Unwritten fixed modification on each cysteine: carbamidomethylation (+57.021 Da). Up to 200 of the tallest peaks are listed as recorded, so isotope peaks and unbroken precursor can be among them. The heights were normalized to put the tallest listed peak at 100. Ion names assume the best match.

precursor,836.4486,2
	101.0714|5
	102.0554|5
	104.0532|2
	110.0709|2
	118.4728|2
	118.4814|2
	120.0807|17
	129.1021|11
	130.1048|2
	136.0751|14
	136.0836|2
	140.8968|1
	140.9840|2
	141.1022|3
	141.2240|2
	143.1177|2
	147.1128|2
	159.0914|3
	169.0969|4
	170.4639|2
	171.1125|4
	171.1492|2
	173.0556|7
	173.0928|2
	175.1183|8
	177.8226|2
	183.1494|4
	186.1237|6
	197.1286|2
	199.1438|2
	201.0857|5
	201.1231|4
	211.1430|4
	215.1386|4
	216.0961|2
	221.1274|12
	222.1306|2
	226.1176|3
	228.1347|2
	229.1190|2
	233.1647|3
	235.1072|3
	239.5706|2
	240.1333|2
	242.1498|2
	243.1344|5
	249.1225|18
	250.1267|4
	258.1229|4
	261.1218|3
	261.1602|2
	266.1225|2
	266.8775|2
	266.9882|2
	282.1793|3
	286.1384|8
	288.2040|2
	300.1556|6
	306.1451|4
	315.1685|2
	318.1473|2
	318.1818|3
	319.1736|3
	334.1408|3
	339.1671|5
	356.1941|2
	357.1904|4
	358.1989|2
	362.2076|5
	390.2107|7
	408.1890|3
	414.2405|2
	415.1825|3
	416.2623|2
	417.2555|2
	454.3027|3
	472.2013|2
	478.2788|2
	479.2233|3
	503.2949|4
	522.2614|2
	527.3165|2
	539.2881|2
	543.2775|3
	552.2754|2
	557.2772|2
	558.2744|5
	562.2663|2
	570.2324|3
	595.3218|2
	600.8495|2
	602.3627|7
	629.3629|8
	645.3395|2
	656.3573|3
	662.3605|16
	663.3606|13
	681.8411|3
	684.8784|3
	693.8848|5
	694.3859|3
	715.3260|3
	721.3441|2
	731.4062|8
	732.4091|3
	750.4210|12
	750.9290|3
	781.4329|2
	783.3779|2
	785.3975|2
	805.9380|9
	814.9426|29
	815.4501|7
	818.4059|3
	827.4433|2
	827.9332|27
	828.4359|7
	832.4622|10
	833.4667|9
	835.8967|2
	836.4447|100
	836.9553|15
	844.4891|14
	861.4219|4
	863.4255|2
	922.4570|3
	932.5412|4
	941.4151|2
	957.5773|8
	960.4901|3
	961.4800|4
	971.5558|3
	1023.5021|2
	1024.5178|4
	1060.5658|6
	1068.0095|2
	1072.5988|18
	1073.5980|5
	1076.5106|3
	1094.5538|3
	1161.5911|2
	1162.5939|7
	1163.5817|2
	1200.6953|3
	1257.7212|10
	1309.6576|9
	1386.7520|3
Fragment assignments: 175.1183 y1 +R, 319.1736 y3 +SG, 390.2107 y4 +A, 503.2949 y5 +L, 602.3627 y6 +V, 731.4062 y7 +E, 844.4891 y8 +L, 957.5773 y9 +I, 1072.5988 y10 +D, 1200.6953 y11 +K, 600.8495 y11^2, 1257.7212 y12 +G, 629.3629 y12^2, 1386.7520 y13 +E, 693.8848 y13^2, 750.4210 y14^2 +L, 173.0556 b1 +[Carbamyl]-E, 286.1384 b2 +L, 415.1825 b3 +E, 472.2013 b4 +G, 715.3260 b6 +KD, 414.2405 y8-NH3^2, 684.8784 y13-H2O^2, 827.4433 p-H2O^2, 827.9332 p-NH3^2, 836.4447 p^2, 216.0961 int. ASG, 300.1556 int. LEG, 315.1685 int. EGK, 102.0554 imm E, 694.3859 y13^2+i, 732.4091 y7+i, 750.9290 y14^2+i, 828.4359 p-NH3^2+i, 1073.5980 y10+i
Putative peptide: [Carbamyl]-ELEGKDILEVLASGR (prob. 0.60) / [Carbamyl]-ELEGKDILEVIASGR (prob. 0.30)
Leucine and isoleucine cannot be told apart here.
Observed mass: 1670.883 Da

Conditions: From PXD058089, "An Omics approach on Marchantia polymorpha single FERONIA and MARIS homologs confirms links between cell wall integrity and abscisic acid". The specimen is from Marchantia polymorpha. Digest: trypsin. MS2 spectra: HCD, acquired on Q Exactive Plus.